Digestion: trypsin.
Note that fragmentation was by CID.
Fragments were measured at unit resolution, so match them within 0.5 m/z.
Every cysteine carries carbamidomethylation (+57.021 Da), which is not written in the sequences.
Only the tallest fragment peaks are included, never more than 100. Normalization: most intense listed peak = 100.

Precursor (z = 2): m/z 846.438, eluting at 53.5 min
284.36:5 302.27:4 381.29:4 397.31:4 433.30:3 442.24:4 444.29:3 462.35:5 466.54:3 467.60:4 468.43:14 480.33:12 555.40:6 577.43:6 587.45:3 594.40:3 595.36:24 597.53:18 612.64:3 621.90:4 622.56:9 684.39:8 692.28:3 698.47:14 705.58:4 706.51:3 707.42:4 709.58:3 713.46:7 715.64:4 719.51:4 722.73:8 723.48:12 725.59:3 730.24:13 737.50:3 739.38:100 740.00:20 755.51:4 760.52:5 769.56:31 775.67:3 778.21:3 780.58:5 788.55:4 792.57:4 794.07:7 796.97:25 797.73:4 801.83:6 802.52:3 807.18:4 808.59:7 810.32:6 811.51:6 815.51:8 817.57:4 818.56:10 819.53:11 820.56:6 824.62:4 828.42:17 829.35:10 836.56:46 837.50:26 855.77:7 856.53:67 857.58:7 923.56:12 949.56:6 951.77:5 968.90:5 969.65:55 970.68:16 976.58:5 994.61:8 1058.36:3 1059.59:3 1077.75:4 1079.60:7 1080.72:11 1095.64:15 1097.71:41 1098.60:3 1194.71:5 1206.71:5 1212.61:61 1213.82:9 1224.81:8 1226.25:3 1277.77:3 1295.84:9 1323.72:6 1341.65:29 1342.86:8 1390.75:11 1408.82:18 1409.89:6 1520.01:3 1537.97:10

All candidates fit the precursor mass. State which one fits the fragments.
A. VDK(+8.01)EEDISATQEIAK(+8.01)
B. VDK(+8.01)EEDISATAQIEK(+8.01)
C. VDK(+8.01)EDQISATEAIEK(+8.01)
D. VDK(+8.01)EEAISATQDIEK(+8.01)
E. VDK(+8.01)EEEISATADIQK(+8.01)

The answer is C. Matched b and y ion counts: 14 for A, 15 for B, 26 for C, 12 for D and 10 for E.

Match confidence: high
Annotation:
mz,ion
284.36,y2
397.31,y3
462.35,b4-H2O
468.43,y4
480.33,b4
577.43,b5-H2O
595.36,b5
597.53,y5
698.47,y6
723.48,b6
739.38,y13++
769.56,y7
796.97,y14++
818.56,b7-H2O
819.53,b7-NH3
820.56,b7-NH3 isotope
836.56,b7
856.53,y8
857.58,y8 isotope
923.56,b8
969.65,y9
970.68,y9 isotope
976.58,b9-H2O
994.61,b9
1079.60,y10-H2O
1080.72,y10-NH3
1095.64,b10
1097.71,y10
1098.60,y10 isotope
1194.71,y11-H2O
1206.71,b11-H2O
1212.61,y11
1224.81,b11
1277.77,b12-H2O
1295.84,b12
1323.72,y12-H2O
1341.65,y12
1390.75,b13-H2O
1408.82,b13
1409.89,b13 isotope
1537.97,b14